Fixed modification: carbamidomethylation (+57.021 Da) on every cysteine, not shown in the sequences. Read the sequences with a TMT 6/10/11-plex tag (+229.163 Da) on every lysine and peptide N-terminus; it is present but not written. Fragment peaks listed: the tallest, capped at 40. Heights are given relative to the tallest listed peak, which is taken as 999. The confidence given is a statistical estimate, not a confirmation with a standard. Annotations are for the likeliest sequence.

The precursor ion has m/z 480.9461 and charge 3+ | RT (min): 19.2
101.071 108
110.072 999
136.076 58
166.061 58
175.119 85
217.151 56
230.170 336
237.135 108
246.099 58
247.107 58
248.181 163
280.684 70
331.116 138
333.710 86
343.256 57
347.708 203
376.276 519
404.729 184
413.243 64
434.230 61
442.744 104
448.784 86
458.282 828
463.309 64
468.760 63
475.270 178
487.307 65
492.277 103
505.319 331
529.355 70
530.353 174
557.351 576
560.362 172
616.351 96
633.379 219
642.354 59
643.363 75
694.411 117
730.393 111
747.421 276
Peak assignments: 101.07 = immonium Q, 110.07 = immonium H, 230.17 = cleaved tag, 237.14 = int. VH, 343.26 = b1, 347.71 = b4^2+, 376.28 = y1, 404.73 = b5^2+, 434.23 = y5-17^2+, 442.74 = y5^2+, 458.28 = b2, 468.76 = b6^2+, 475.27 = precursor-17^3+, 487.31 = y2-18, 492.28 = y6^2+, 505.32 = y2, 529.36 = a3, 557.35 = b3, 616.35 = y3-17, 633.38 = y3, 694.41 = b4, 730.39 = y4-17, 747.42 = y4
Best candidate: LDVHNQEK (99%)
Modified residues: only the fixed ones
Mass error: +1.8 ppm
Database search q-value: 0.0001
Neutral mass: 1439.816 Da
Residues the ladder does not order: none

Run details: Derived from Rattus norvegicus. Conditions of this sample: material: adenohypophysis; multiplexed conditions: negative control and GnRH (gonadorelin) treated. enzyme=trypsin. The spectra come from Q Exactive HF, and fragmentation was by HCD.